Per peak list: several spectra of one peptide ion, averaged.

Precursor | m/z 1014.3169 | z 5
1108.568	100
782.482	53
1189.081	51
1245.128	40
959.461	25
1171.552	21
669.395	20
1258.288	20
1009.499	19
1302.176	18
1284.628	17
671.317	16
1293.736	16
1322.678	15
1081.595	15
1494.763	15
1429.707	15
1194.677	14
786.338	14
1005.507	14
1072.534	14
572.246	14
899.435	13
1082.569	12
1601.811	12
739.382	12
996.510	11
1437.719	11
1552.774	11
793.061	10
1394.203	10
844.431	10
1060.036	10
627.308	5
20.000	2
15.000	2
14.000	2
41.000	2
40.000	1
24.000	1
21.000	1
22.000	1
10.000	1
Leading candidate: IIAVASN(deam)IPSDIVPDC(cam)TVVDLSGQILC(cam)PGFIDQHVHLIGGGGEAGPTTR (very low) or IIAVASNIPSDIVPDC(cam)TVVDLSGQ(deam)ILC(cam)PGFIDQHVHLIGGGGEAGPTTR (very low)
The peaks do not settle the modification site.
Labelled peaks for the leading candidate:
739.382: y22(3+)
959.461: y11
996.510: y29(3+)
1060.036: y21(2+)
1072.534: y12
1082.569: b11
1108.568: y22(2+)
1245.128: y24(2+)
1322.678: y14
1394.203: y27(2+)
1437.719: y28(2+)

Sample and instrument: The sample originates from Escherichia coli. How were the ions fragmented? By HCD.